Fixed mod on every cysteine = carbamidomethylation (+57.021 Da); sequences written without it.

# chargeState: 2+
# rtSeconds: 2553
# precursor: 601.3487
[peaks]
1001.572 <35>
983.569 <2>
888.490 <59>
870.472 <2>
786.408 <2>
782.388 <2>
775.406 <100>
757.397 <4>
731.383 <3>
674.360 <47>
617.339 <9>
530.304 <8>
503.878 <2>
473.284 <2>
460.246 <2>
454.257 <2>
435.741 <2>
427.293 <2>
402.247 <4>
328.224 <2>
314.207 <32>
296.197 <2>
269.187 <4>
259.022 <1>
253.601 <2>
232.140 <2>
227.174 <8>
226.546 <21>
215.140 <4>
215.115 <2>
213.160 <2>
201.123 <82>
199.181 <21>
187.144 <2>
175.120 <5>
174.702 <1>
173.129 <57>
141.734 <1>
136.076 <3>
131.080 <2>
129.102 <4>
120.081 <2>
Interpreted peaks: 173.129: a2, 175.120: y1, 187.144: internal IT-28, 199.181: internal II-28, 201.123: b2, 213.160: internal VI, 215.115: y2-17, 215.140: internal IT, 227.174: internal II, 232.140: y2, 296.197: b3-18, 314.207: b3, 328.224: internal IIT, 402.247: y4, 427.293: b4, 435.741: y10-18^2, 473.284: y5, 530.304: y6, 617.339: y7, 674.360: y8, 757.397: y9-18, 775.406: y9, 870.472: y10-18, 888.490: y10, 983.569: y11-18, 1001.572: y11
Potential peptides:
- TVIITGSGAGLGR (99%)
PTMs: none; Formula: C51H92N16O17; Theoretical neutral mass: 1200.6826 Da; Error: +0.2 ppm; Explained intensity: 90%; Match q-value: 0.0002

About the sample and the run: The sample is from Fomitopsis pinicola. enzyme=trypsin. Spectra were acquired on Orbitrap Exploris 480.